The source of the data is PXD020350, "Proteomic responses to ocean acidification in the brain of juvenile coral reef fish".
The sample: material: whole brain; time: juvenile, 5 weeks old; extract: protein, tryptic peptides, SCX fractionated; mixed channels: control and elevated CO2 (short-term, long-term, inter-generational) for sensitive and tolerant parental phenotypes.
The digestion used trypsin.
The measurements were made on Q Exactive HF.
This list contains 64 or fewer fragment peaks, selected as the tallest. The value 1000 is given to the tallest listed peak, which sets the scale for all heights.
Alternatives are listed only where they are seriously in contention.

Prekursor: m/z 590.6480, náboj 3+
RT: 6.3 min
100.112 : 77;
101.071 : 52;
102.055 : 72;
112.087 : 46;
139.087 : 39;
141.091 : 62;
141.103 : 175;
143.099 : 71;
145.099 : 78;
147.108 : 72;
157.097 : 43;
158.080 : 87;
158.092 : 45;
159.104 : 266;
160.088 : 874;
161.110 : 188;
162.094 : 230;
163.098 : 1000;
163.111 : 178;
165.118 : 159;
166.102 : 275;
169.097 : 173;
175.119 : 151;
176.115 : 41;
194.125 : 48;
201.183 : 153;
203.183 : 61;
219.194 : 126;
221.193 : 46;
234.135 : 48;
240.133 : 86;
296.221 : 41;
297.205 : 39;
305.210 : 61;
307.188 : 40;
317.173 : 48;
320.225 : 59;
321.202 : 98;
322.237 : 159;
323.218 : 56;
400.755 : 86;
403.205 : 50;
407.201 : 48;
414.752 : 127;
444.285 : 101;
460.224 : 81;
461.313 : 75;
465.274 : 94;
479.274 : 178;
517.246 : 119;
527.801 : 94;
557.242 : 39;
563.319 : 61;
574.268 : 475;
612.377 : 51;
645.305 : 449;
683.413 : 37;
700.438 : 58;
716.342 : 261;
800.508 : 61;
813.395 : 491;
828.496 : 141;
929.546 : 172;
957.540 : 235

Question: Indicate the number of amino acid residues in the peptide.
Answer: 17 amino acid residues.

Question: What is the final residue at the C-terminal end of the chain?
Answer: R (arginine).

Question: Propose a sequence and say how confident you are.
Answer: (+304.21)-RPAAQEPAAGGGGGGGR
Match probability: 99%

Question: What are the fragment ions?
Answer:
| m/z | ion |
|---|---|
| 813.40 | y(11) |
| 574.27 | y(8) |
| 645.31 | y(9) |
| 716.34 | y(10) |
| 957.54 | b(6) |
| 479.27 | b(6)^2+ |
| 929.55 | a(6) |
| 175.12 | y(1) |
| 828.50 | b(5) |
| 414.75 | b(5)^2+ |
| 517.25 | y(7) |
| 527.80 | b(7)^2+ |
| 240.13 | int. PAA |
| 460.22 | y(6) |
| 461.31 | b(1) |
| 102.06 | immonium E |
| 563.32 | b(8)^2+ |
| 305.21 | tag ion |
| 800.51 | a(5) |
| 700.44 | b(4) |
| 101.07 | immonium Q |
| 612.38 | b(3)-NH3 |
| 403.21 | y(5) |
| 407.20 | y(11)^2+ |
| 112.09 | immonium R-NH3 |
| 158.09 | y(1)-NH3 |
| 557.24 | y(8)-NH3 |
| 683.41 | b(4)-NH3 |